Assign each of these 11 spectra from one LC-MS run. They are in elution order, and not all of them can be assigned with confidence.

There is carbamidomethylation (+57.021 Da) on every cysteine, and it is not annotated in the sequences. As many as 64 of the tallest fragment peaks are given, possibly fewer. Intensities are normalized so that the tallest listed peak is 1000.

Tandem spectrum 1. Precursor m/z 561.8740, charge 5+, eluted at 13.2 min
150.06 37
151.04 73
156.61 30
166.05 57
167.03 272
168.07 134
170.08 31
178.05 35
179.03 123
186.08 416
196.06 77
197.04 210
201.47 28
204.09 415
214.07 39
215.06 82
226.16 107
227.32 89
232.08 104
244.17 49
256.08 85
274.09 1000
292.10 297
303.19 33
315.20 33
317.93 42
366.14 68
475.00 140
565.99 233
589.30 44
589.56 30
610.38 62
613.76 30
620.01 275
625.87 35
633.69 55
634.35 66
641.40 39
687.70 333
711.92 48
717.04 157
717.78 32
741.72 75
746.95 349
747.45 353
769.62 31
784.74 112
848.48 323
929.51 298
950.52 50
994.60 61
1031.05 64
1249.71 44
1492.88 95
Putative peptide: none found

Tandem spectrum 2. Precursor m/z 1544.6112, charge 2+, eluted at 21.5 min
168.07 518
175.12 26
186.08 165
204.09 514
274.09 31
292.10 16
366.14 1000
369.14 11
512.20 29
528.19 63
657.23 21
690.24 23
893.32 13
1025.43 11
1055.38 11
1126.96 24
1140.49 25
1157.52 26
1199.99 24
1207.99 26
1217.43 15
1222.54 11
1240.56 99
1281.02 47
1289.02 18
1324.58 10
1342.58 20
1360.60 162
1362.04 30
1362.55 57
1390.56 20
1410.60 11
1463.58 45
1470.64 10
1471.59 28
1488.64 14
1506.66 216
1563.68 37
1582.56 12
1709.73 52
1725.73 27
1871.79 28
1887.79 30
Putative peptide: not identified

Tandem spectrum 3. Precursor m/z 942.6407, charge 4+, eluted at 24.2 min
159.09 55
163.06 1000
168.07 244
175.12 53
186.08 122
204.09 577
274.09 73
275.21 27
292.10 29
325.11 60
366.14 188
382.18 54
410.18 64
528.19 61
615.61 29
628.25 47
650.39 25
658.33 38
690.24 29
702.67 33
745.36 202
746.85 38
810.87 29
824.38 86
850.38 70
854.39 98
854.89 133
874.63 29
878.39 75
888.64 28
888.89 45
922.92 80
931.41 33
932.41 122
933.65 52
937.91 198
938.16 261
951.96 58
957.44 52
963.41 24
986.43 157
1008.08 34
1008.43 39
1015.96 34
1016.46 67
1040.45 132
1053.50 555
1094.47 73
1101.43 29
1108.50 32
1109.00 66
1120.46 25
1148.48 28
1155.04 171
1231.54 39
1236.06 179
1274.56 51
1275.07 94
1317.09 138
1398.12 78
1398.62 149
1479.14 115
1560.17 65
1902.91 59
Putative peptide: no reliable match

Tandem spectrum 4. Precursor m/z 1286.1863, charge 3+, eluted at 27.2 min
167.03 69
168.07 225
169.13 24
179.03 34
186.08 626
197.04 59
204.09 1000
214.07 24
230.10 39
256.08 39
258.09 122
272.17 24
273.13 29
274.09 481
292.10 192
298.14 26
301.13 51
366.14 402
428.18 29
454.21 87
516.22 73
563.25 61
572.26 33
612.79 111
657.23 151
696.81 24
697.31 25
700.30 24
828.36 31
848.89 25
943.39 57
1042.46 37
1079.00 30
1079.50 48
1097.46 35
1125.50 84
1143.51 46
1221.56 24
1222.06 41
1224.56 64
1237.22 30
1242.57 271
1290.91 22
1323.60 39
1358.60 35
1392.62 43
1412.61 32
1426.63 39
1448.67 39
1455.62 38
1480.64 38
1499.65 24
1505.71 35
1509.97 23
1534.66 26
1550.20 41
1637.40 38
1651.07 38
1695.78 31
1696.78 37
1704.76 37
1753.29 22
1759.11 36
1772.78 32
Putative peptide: no peptide assigned

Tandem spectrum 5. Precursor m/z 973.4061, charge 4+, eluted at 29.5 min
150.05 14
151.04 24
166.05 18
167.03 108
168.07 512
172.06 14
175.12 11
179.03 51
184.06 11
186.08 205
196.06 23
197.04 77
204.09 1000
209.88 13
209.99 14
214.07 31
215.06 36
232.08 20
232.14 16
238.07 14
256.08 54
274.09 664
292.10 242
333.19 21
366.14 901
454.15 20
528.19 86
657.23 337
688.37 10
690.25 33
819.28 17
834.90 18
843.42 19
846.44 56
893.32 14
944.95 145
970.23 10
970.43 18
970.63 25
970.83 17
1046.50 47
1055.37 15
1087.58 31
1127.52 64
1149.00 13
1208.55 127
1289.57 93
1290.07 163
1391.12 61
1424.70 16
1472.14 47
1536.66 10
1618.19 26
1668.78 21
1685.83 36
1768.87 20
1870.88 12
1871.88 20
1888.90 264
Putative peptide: FN(+2204.77)SSYLQGTNQITGR
Confidence in the match: 0.90
Chemical formula: C156H248N28O86; Intensity explained: 84%; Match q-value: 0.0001; Residues the ladder does not order: F1-N2, S3-Y5, L6-Q7, G8-T9, N10-I12
Assignments:
168.07	oxonium HexNAc-2H2O
175.12	y1
186.08	oxonium HexNAc-H2O
204.09	oxonium HexNAc
232.14	y2
274.09	oxonium NeuAc-H2O
292.10	oxonium NeuAc
333.19	y3
366.14	oxonium HexHexNAc
528.19	oxonium Hex2HexNAc
657.23	oxonium HexHexNAcNeuAc
688.37	y6
843.42	Y0²⁺
846.44	y8
944.95	Y1²⁺
1046.50	Y2²⁺
1087.58	y10
1127.52	Y3²⁺
1208.55	Y4²⁺
1289.57	Y5²⁺
1290.07	Y5²⁺+i
1424.70	y13
1685.83	Y0
1888.90	Y1

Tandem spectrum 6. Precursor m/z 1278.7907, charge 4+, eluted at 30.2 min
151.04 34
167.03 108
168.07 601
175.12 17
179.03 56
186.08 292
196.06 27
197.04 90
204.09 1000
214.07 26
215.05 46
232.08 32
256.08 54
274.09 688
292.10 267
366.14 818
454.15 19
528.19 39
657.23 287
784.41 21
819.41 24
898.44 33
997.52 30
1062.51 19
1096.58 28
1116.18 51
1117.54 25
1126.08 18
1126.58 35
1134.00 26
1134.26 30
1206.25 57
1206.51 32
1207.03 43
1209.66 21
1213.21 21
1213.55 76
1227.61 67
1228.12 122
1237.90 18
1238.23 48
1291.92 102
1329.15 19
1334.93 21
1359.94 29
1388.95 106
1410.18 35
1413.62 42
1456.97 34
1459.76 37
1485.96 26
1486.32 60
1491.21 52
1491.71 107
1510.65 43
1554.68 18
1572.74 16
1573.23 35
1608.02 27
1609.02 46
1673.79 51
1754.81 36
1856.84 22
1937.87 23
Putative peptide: KEGYSN(+2861.00)ISYIVVNHQGISSR
Confidence in the match: 0.90
Chemical formula: C207H331N37O111; Intensity explained: 73%; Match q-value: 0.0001; Residues the ladder does not order: K1-I7, S8-Y9, H14-S19
Assignments:
168.07	oxonium HexNAc-2H2O
175.12	y1
186.08	oxonium HexNAc-H2O
204.09	oxonium HexNAc
274.09	oxonium NeuAc-H2O
292.10	oxonium NeuAc
366.14	oxonium HexHexNAc
528.19	oxonium Hex2HexNAc
657.23	oxonium HexHexNAcNeuAc
784.41	y7
898.44	y8
997.52	y9
1096.58	y10
1126.08	Y0²⁺
1126.58	Y0²⁺+i
1209.66	y11
1227.61	Y1²⁺
1228.12	Y1²⁺+i
1329.15	Y2²⁺
1410.18	Y3²⁺
1459.76	y13
1491.21	Y4²⁺
1491.71	Y4²⁺+i

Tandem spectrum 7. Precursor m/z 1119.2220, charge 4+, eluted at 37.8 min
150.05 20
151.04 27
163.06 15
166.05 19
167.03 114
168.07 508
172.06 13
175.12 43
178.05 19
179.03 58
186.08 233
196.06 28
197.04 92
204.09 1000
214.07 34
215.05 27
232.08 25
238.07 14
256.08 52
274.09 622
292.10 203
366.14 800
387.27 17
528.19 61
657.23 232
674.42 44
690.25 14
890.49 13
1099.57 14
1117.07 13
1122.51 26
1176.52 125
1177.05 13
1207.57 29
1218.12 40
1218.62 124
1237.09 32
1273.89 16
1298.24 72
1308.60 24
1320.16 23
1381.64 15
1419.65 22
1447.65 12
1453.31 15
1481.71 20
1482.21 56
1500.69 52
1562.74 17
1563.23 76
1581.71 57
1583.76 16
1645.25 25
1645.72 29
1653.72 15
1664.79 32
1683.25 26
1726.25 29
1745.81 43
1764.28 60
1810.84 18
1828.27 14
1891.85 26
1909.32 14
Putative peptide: no reliable match

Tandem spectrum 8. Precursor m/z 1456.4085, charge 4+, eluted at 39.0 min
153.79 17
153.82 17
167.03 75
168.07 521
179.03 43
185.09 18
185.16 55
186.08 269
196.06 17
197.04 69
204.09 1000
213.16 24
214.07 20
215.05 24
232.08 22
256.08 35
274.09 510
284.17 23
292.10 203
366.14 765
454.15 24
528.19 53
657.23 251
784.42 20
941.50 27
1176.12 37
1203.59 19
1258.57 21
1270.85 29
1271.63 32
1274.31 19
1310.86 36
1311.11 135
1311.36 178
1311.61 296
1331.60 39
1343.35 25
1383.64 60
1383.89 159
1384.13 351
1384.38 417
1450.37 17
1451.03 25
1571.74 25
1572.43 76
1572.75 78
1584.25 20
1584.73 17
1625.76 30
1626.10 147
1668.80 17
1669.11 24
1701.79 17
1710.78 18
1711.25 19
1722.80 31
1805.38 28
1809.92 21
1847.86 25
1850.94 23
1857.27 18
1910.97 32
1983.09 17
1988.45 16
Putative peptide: unassigned

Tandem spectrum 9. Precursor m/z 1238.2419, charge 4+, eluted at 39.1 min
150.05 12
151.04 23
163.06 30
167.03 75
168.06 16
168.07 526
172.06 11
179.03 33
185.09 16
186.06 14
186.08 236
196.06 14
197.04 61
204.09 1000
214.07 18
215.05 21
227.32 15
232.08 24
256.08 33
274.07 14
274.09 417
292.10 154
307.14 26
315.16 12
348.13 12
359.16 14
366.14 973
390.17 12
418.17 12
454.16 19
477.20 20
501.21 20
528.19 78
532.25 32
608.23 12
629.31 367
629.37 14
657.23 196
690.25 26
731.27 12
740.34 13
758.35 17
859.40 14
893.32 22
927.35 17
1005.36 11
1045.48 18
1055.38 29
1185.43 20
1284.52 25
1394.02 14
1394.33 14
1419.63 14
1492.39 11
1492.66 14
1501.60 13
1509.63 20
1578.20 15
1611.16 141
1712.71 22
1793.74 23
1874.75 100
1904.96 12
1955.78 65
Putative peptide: unidentified

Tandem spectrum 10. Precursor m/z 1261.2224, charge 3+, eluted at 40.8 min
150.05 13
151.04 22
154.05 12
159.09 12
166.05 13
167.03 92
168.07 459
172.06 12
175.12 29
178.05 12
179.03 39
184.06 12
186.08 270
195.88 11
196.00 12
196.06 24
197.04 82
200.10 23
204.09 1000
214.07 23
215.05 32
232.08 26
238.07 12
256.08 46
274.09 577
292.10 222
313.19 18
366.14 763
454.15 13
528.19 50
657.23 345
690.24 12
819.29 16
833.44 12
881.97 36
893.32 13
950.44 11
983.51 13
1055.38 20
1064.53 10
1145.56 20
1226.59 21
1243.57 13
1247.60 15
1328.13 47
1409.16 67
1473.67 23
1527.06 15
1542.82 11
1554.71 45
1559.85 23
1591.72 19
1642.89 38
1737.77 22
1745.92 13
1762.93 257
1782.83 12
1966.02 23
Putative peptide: AQLLQGLGFNLTER carrying about 2222 Da of N-glycan of unsettled composition
Confidence in the match: 0.90
Assignments:
168.07	oxonium HexNAc-2H2O
175.12	y1
186.08	oxonium HexNAc-H2O
200.10	b2
204.09	oxonium HexNAc
274.09	oxonium NeuAc-H2O
292.10	oxonium NeuAc
313.19	b3
366.14	oxonium HexHexNAc
528.19	oxonium Hex2HexNAc
657.23	oxonium HexHexNAcNeuAc
881.97	Y1²⁺
983.51	Y2²⁺
1064.53	Y3²⁺
1145.56	Y4²⁺
1226.59	Y5²⁺
1559.85	Y0
1762.93	Y1
1966.02	Y2

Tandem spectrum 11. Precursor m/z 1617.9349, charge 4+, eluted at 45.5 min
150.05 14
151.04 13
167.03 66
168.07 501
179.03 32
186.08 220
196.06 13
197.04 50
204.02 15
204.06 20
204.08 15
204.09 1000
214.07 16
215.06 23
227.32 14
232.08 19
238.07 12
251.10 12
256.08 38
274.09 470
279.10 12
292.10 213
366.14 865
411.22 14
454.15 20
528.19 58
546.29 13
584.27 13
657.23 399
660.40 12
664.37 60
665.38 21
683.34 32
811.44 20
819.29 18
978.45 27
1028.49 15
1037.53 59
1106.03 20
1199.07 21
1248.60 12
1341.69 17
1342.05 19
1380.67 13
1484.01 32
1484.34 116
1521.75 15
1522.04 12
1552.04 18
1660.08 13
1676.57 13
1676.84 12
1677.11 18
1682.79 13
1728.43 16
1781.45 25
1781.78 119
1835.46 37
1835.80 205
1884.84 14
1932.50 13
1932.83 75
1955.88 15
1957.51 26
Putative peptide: unknown

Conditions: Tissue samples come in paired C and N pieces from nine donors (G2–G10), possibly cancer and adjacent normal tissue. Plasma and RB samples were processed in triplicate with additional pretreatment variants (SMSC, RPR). Recorded for this sample: material: plasma. The protein sample was treated with trypsin for digestion. Fragmentation mode: HCD.